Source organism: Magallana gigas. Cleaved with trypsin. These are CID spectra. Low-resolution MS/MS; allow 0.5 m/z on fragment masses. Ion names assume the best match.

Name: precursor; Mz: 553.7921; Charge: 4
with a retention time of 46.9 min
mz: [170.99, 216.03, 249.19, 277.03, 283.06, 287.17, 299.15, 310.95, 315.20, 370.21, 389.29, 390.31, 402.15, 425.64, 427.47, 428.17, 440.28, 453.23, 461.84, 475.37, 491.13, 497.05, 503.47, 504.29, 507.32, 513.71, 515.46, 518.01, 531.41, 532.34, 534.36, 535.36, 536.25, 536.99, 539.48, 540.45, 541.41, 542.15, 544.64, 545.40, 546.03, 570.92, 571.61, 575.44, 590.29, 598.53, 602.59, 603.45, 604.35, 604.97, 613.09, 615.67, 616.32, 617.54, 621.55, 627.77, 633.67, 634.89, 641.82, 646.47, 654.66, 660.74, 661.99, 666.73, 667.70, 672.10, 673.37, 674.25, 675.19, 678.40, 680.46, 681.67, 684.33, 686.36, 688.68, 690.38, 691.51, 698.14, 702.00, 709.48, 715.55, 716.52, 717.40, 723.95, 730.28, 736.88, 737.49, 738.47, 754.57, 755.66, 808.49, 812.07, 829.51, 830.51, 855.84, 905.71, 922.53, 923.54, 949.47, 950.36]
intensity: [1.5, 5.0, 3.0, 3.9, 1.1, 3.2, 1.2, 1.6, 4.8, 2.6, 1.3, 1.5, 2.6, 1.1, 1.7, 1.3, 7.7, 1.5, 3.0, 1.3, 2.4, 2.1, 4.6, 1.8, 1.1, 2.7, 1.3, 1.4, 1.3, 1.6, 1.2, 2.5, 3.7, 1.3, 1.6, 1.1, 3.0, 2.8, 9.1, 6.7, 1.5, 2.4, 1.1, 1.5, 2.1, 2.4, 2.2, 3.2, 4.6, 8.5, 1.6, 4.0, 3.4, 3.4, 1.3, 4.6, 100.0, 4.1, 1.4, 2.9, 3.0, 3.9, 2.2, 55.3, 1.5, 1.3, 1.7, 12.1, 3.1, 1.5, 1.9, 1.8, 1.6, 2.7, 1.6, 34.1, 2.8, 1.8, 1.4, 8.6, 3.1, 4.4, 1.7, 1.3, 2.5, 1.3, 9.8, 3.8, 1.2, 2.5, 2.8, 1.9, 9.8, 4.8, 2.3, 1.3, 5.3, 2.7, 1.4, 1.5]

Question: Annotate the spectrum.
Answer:
* 633.67 = y17^3
* 666.73 = y18^3
* 690.38 = y19^3
* 709.48 = y20^3
* 216.03 = b3
* 315.20 = b4
* 402.15 = b5

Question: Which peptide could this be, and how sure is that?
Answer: SGAVSTSDLDSKDVFIVDTKK - 98%

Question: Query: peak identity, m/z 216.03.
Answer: What appears at m/z 216.03 is b3, namely the first 3 residues (SGA), charge 1+.

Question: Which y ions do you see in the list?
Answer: y17, y18, y19 and y20.

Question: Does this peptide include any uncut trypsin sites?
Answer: Count: 2. Location: after K12 and K20.

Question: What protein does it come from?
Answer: Actin-modulator (A0A8W8M5G4), residues 293 to 313; it is shared, with other genes numbering 4.